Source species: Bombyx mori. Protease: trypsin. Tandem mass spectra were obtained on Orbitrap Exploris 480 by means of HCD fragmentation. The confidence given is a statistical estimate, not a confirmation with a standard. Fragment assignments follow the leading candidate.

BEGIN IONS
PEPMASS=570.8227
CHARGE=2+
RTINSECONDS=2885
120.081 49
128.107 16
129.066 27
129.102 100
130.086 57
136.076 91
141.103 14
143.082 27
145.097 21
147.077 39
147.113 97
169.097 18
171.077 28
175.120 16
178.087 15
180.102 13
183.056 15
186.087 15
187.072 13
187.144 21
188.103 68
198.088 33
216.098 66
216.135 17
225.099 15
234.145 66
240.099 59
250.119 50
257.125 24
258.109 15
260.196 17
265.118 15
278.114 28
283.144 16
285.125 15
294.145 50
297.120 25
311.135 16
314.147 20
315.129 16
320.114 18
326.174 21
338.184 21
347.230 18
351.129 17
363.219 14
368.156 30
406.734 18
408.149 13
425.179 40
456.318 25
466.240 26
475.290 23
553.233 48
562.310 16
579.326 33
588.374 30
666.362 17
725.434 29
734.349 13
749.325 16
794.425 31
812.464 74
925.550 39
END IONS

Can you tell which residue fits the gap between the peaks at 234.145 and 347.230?
The observed gap, 113.085, agrees with the residue mass of leucine or isoleucine (L/I), 113.084.

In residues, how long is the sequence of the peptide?
The peptide has 10 residues.

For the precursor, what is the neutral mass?
The value is 1139.631 Da, the product of (m/z − 1.00728) and 2.

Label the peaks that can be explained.
147.113 → y1 +K
234.145 → y2 +S
347.230 → y3 +I
475.290 → y4 +Q
588.374 → y5 +L
725.434 → y6 +H
363.219 → y6^2
812.464 → y7 +S
406.734 → y7^2
925.550 → y8 +L
216.098 → b2 +NT
666.362 → b6
794.425 → b7 +Q
129.102 → y1-H2O
130.086 → y1-NH3
216.135 → y2-H2O
198.088 → b2-H2O
188.103 → a2
562.310 → precursor-NH3^2
338.184 → int. LSH
466.240 → int. SHLQ

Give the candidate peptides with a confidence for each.
NTLSHLQISK
Reliability: 99%

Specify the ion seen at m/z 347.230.
m/z 347.230 is due to y3, that is, the last 3 residues (ISK), charge 1+.